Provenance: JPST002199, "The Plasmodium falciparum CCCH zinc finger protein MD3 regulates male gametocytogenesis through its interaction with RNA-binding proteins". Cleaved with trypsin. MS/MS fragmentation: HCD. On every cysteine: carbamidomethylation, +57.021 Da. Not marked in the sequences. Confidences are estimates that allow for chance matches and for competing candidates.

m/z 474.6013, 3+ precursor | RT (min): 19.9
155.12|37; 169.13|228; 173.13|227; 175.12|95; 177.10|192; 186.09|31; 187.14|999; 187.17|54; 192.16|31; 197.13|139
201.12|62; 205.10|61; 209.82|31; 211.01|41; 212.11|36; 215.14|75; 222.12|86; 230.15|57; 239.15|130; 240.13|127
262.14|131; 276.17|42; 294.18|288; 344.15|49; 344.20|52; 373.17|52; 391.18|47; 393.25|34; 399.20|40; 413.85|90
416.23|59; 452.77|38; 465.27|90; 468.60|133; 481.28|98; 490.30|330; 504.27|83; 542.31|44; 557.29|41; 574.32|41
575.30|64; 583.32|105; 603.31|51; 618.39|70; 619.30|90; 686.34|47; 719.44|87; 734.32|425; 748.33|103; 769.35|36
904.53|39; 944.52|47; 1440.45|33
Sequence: QKGFGGQTKPVFK (prob. 0.99)
Modifications: none; Chemical formula: C66H104N18O17; Monoisotopic mass: 1420.7827 Da; Explained intensity: 36%; Bond coverage: 9 of 12; Residues whose order the peaks leave open: Q1-K2, G3-F4, F12-K13
Ions assigned:
155.12|37 "unknown"; 169.13|228 "unknown"; 173.13|227 "unknown"; 175.12|95 "unknown"; 177.10|192 "unknown"; 186.09|31 "unknown"; 187.14|999 "unknown"; 187.17|54 "unknown"; 192.16|31 "unknown"; 197.13|139 "y3++"
201.12|62 "unknown"; 205.10|61 "unknown"; 209.82|31 "unknown"; 211.01|41 "unknown"; 212.11|36 "unknown"; 215.14|75 "unknown"; 222.12|86 "b4-H2O++"; 230.15|57 "unknown"; 239.15|130 "b2-H2O+"; 240.13|127 "b2-NH3+"
262.14|131 "unknown"; 276.17|42 "y2-H2O+"; 294.18|288 "y2+"; 344.15|49 "unknown"; 344.20|52 "int PVF"; 373.17|52 "unknown"; 391.18|47 "unknown"; 393.25|34 "y3+"; 399.20|40 "unknown"; 413.85|90 "unknown"
416.23|59 "unknown"; 452.77|38 "y8++"; 465.27|90 "unknown"; 468.60|133 "precursor-H2O+++"; 481.28|98 "y9++"; 490.30|330 "y4+"; 504.27|83 "unknown"; 542.31|44 "unknown"; 557.29|41 "b6-H2O+"; 574.32|41 "y11-H2O++"
575.30|64 "b6+"; 583.32|105 "y11++"; 603.31|51 "unknown"; 618.39|70 "y5+"; 619.30|90 "unknown"; 686.34|47 "b7-NH3+"; 719.44|87 "y6+"; 734.32|425 "unknown"; 748.33|103 "unknown"; 769.35|36 "unknown"
904.53|39 "y8+"; 944.52|47 "y9-NH3+"; 1440.45|33 "unknown"